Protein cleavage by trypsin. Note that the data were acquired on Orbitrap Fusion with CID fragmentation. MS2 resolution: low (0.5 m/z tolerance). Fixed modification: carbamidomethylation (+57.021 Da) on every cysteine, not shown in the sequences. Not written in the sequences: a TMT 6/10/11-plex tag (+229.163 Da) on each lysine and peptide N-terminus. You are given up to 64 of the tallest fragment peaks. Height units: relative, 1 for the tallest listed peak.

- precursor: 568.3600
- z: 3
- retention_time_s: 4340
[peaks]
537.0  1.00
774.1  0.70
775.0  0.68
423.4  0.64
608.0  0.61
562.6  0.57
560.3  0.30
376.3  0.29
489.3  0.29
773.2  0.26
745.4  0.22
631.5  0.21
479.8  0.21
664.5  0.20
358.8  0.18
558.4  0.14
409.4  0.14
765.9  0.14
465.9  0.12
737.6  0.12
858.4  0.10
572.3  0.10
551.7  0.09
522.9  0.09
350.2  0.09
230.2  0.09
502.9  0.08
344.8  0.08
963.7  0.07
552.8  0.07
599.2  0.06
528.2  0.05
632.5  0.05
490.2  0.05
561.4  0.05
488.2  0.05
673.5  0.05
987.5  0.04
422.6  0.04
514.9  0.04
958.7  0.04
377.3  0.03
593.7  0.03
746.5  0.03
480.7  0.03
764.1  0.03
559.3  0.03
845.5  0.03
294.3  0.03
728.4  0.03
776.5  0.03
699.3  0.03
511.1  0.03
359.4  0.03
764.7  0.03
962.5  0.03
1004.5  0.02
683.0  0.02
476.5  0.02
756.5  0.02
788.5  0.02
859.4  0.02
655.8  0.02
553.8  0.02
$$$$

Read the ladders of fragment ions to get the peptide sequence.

For the precursor at m/z 568.3600 in charge state 3+, the neutral mass is 1702.058 Da.

From the C-terminus, the y series, with water plus one proton (19.018) as its origin:
y1 376.3: +357.3 = K(+229.16)
y2 489.3: +113.0 = L/I
y3 560.3: +71.0 = A
y4 631.5: +71.2 = A
y5 745.4: +113.9 = N
y6 858.4: +113.0 = L/I
y7 987.5: +129.1 = E
Remainder from the last y ion to MH+: 715.6 = a mass that would fit E + K(+229.16), after taking off the terminal +229.16

What the steps support is {715.6}ELNAALK; they leave the rest open. L is written for L/I.

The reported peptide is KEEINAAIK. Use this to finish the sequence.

- [TMT6plex]-K[TMT6plex]E: calculated 715.463, observed 715.6
Calculated mass 1702.060 Da; observed 1702.058 Da.

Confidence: secure, 99%
Annotation: {"y1": 376.3, "y2": 489.3, "y3": 560.3, "y4": 631.5, "y5": 745.4, "y6": 858.4, "y7": 987.5, "b2^2": 358.8, "b3": 845.5, "b3^2": 423.4, "b4^2": 479.8, "b5^2": 537.0, "b6^2": 572.3, "b7^2": 608.0, "b8^2": 664.5, "y5-17": 728.4, "p-18^3": 562.6, "y1 isotope": 377.3, "y2 isotope": 490.2, "y3 isotope": 561.4, "y4 isotope": 632.5, "y5 isotope": 746.5, "y6 isotope": 859.4}